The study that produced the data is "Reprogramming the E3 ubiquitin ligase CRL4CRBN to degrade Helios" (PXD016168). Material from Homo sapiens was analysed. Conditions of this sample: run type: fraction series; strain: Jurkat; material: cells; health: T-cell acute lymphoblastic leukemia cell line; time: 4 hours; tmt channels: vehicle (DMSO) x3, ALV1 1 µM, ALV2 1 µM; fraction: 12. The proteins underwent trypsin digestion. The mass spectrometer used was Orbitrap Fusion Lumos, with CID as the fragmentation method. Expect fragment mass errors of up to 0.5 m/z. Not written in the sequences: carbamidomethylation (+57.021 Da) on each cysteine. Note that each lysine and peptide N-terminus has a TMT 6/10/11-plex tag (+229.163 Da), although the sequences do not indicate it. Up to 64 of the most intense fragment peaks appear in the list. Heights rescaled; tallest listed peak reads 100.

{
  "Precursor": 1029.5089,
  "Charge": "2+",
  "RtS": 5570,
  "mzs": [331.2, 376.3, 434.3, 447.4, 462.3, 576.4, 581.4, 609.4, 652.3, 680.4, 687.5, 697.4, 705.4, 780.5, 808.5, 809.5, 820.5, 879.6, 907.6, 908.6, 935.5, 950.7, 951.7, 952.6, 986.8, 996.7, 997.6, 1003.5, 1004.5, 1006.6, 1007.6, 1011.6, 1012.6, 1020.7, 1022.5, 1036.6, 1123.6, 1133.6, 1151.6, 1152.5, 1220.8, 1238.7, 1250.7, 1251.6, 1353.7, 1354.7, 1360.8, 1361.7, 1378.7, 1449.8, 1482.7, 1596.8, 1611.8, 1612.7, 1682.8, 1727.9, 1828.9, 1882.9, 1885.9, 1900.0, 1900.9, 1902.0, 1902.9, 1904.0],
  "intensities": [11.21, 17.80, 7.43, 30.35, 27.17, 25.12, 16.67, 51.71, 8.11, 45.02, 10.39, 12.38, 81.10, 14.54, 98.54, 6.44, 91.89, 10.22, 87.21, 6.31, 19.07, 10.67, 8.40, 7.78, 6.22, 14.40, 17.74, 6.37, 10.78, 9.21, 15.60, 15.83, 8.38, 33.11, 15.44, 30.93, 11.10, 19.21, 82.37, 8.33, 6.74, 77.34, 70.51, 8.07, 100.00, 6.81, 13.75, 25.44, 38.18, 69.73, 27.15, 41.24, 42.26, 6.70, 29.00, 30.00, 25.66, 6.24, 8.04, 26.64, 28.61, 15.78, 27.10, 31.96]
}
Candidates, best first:
- TMFAQVESDDEEAK (prob. 99%)
PTMs: only the fixed ones | Elemental formula: C82[13C]8H142N18[15N]2O32S | Calculated mass: 2057.0029 Da | Mass error: +0.2 ppm | Bond coverage: 13 of 13 | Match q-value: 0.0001 | Protein: WD repeat-containing protein 70 (WDR70, Q9NW82) | Protein positions: 631-644 | Neutral mass: 2057.003 Da | Order not shown by the fragments: none
Peak identities: {"331.2": "b1", "376.3": "y1", "434.3": "a2", "447.4": "y2", "462.3": "b2", "576.4": "y3", "581.4": "a3", "609.4": "b3", "680.4": "b4", "687.5": "y4-H2O", "705.4": "y4", "780.5": "a5", "808.5": "b5", "809.5": "b5 iso1", "820.5": "y5", "879.6": "a6", "907.6": "b6", "908.6": "b6 iso1", "935.5": "y6", "1004.5": "y7-H2O", "1020.7": "prec-H2O^2+", "1022.5": "y7", "1036.6": "b7", "1123.6": "b8", "1133.6": "y8-H2O", "1151.6": "y8", "1152.5": "y8 iso1", "1220.8": "b9-H2O", "1238.7": "b9", "1250.7": "y9", "1251.6": "y9 iso1", "1353.7": "b10", "1354.7": "b10 iso1", "1360.8": "y10-H2O", "1361.7": "y10-NH3", "1378.7": "y10", "1449.8": "y11", "1482.7": "b11", "1596.8": "y12", "1611.8": "b12", "1612.7": "b12 iso1", "1682.8": "b13", "1727.9": "y13"}